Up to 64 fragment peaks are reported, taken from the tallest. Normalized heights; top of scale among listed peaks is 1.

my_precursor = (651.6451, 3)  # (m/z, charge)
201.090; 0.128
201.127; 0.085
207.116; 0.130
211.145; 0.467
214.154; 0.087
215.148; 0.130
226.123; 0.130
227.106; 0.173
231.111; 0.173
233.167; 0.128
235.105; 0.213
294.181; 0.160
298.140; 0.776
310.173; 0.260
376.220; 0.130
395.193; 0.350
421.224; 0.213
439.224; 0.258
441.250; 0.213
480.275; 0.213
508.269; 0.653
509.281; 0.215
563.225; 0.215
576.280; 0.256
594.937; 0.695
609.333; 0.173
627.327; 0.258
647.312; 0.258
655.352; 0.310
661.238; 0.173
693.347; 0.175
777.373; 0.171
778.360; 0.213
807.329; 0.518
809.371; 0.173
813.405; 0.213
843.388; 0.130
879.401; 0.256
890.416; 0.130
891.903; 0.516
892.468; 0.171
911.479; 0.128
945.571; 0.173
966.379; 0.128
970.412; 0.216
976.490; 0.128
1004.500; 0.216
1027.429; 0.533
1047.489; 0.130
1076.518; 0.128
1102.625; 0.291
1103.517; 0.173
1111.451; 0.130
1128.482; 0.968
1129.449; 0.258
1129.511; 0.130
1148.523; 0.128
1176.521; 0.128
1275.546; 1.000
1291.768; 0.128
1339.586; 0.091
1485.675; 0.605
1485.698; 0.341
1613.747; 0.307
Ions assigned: 310.173 [y(2) +YK], 439.224 [y(3) +E], 576.280 [y(4) +H], 647.312 [y(5) +A], 970.412 [y(7) +YC(cam)], 1027.429 [y(8) +G], 1128.482 [y(9) +T], 1275.546 [y(10) +F], 1485.675 [y(12) +PL], 843.388 [y(14)++ +AE], 891.903 [y(15)++ +P], 1111.451 [y(9)-NH3], 298.140 [int(PAE)], 395.193 [int(PAEP)]
Likeliest peptide: GIPAEPLFTGYC(cam)AHEYK
Conf.: 0.99
Next best: none
Mods: carbamidomethylation on C12
Molecular formula: C90H129N21O26S
Monoisotopic mass: 1951.9138 Da
Error: -0.2 ppm
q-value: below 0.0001
Observed mass: 1951.913 Da

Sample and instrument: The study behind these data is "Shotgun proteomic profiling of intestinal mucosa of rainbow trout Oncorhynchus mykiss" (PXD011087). The origin of the sample is Oncorhynchus mykiss. Experimental condition: material: posterior intestinal mucosa; treatment: Yersinia ruckeri biotype 1 (CSF007-82) bath exposure; time: 3 days post exposure; extract: FASP tryptic digest. Proteins were proteolysed with trypsin. The peptides were measured on TripleTOF 5600.